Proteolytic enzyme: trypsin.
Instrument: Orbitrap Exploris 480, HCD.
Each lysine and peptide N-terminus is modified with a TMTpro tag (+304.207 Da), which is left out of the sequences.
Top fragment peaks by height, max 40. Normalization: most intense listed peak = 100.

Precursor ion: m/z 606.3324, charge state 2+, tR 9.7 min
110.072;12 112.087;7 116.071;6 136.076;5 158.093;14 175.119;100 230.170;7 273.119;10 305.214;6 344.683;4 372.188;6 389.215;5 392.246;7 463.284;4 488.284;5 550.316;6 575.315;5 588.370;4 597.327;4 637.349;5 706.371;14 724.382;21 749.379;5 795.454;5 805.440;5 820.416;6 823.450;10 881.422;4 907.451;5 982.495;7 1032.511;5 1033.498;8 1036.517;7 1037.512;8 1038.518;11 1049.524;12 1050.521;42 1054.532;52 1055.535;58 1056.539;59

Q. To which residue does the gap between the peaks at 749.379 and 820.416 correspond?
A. The observed gap, 71.037, agrees with the residue mass of alanine (A), 71.037.

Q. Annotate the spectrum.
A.
175.12 y1 +R
389.22 y3 +VD
488.28 y4 +V
575.32 y5 +S
749.38 y7 +SS
820.42 y8 +A
392.25 b1 +S
463.28 b2 +A
550.32 b3 +S
637.35 b4 +S
724.38 b5 +S
823.45 b6 +V
158.09 y1-NH3
273.12 y2-NH3
372.19 y3-NH3
706.37 b5-H2O
805.44 b6-H2O
795.45 a6
597.33 prec-H2O++
112.09 R-NH3 immonium
305.21 cleaved tag

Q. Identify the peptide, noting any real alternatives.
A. SASSSVVDR
P(correct): 0.99

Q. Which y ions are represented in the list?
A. y1, y3, y4, y5, y7 and y8.

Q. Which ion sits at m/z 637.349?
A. m/z 637.349 is assigned as b4, that is, the first 4 residues (SASS), charge 1+.

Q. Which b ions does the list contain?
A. b1, b2, b3, b4, b5 and b6.

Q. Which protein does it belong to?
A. Tyrosine-protein phosphatase non-receptor type 12 (Ptpn12, P35831), residues 465 to 473.